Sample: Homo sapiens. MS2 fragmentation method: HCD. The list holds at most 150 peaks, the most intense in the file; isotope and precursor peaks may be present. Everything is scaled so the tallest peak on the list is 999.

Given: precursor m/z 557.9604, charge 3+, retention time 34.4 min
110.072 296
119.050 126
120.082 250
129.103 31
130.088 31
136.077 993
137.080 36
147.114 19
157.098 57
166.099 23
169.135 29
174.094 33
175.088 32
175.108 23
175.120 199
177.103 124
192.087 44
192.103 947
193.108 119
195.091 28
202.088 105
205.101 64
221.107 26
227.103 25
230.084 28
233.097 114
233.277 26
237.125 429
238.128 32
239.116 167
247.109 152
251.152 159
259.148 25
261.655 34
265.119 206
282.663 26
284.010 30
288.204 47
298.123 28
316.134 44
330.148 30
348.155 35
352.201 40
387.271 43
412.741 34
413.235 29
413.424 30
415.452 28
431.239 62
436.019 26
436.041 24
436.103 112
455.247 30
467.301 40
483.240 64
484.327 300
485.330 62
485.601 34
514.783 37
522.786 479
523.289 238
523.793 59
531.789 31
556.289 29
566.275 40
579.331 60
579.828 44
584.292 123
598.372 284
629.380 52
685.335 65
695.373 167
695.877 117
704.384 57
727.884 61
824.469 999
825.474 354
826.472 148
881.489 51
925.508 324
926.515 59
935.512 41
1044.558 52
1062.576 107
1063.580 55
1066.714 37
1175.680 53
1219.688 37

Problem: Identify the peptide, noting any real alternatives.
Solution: YTTMIHTPENPVIR (prob. 99%)

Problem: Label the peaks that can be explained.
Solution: immonium H = 110.07, immonium Y = 136.08, immonium Y isotope = 137.08, y1 = 175.12, int TM-CO = 205.10, int HT-H2O = 221.11, int PE = 227.10, int TM = 233.10, a2 = 237.13, a2 isotope = 238.13, int HT = 239.12, b2-H2O = 247.11, int IH = 251.15, b2 = 265.12, y2 = 288.20, b3-H2O = 348.16, int IHT = 352.20, y3 = 387.27, y7(2+) = 412.74, y4-NH3 = 467.30, int TMIH = 483.24, y4 = 484.33, y4 isotope = 485.33, y9-H2O(2+) = 522.79, y9-H2O(2+) isotope = 523.29, y9-H2O(2+) 2nd isotope = 523.79, y9(2+) = 531.79, y10-H2O(2+) = 579.33, y10-H2O(2+) isotope = 579.83, y5 = 598.37, y12-H2O(2+) = 695.37, y12-H2O(2+) isotope = 695.88, y12(2+) = 704.38, y7 = 824.47, y7 isotope = 825.47, y7 2nd isotope = 826.47, y8 = 925.51, y8 isotope = 926.52, y9-H2O = 1044.56, y9 = 1062.58, y9 isotope = 1063.58, y10 = 1175.68

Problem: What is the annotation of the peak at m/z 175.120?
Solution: m/z 175.120: y1, the last residue (R), charge 1+.